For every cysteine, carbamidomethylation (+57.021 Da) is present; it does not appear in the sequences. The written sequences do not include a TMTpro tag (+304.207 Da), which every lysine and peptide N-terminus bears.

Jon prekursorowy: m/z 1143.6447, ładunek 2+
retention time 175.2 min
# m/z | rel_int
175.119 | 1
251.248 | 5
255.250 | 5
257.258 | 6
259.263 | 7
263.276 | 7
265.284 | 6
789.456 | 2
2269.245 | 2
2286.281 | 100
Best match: AINWPEDIVFPALDILR (tentative)
Neutral mass: 2285.275 Da
What each peak is: 175.119 y1, 789.456 b4, 2286.281 prec

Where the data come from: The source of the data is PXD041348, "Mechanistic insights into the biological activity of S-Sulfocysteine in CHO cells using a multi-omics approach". The sample comes from Cricetulus griseus. Sample details: run type: fraction series; strain: CHO-K1 GS; material: cells; extract: tryptic peptides, high pH reversed-phase fraction; fraction: fraction 4. Peptides were produced with trypsin as the protease. Acquisition was done on timsTOF Pro.